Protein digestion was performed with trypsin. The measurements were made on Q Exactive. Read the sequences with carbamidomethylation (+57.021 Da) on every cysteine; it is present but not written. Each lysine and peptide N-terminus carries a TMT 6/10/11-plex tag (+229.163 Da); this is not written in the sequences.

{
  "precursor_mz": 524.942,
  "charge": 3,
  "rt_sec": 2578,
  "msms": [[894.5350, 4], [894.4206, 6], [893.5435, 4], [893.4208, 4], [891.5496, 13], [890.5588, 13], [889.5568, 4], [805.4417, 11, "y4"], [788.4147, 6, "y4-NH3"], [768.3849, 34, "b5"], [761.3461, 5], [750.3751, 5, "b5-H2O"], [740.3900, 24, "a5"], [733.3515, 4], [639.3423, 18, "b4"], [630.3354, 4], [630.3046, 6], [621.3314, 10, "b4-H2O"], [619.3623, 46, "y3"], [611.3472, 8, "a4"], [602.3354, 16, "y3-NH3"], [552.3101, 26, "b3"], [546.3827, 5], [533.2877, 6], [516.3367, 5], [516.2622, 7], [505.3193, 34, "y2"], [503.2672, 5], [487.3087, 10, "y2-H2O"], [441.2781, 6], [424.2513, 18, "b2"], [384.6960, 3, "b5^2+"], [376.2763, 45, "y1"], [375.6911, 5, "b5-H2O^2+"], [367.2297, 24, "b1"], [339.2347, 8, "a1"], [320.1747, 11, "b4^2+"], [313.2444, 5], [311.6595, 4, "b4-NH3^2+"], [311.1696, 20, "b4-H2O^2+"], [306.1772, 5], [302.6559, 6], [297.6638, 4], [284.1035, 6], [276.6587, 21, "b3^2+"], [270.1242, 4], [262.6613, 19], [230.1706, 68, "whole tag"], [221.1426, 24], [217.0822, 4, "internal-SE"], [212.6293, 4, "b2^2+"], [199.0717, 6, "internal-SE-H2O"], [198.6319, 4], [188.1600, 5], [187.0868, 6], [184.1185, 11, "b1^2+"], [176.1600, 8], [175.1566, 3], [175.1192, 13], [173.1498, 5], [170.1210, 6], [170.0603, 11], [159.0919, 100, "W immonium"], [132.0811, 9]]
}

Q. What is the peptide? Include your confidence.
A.
1. HGQSEWNEK: 0.99

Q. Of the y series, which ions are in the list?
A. y1, y2, y3 and y4.

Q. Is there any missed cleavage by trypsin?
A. The peptide contains none.